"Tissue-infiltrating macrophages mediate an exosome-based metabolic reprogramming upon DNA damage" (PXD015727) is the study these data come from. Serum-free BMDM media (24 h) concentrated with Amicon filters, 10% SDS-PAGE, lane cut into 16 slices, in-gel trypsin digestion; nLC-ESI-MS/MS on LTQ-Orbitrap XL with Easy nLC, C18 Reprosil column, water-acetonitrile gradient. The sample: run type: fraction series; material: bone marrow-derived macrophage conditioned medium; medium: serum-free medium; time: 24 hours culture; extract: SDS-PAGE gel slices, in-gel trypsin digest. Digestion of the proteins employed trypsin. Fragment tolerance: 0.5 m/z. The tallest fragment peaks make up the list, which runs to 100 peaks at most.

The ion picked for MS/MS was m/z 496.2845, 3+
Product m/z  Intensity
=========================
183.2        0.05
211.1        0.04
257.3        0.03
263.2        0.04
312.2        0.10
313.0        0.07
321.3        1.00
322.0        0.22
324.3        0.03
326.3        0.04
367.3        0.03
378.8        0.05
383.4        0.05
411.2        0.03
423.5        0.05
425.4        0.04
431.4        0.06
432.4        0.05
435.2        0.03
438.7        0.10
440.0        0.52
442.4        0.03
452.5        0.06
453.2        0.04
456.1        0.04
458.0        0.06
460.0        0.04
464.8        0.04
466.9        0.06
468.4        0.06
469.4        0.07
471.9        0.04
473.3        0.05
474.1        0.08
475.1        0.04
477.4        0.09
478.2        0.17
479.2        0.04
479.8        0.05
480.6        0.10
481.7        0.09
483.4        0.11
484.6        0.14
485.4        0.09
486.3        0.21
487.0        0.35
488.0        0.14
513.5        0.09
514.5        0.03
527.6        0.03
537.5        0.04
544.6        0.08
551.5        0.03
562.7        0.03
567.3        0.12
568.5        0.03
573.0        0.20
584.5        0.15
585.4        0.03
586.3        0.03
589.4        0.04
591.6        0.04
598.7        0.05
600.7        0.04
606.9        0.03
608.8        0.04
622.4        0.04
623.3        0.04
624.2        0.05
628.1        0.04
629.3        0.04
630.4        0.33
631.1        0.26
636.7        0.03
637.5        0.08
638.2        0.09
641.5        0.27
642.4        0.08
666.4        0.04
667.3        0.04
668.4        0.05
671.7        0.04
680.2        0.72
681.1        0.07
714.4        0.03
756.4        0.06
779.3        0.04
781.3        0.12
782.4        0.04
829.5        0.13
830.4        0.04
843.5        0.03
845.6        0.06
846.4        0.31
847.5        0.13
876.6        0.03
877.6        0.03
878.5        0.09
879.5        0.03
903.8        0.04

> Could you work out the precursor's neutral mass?
The expression (m/z − 1.00728) × 3 evaluates to 1485.832 Da.

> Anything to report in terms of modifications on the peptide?
No, none.

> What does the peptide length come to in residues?
Peptide length = 13 residues.

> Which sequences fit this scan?
KVDAAVFDPLRQK
Estimated confidence: 99%

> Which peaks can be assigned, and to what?
321.3 y5++
431.4 y3
544.6 y4
573.0 y10++
584.5 b6
585.4 b6 isotope
630.4 y11++
641.5 y5
642.4 y5 isotope
680.2 y12++
846.4 b8
847.5 b8 isotope

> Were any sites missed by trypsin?
The count is 2, after K1 and R11.

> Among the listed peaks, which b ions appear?
b6 and b8.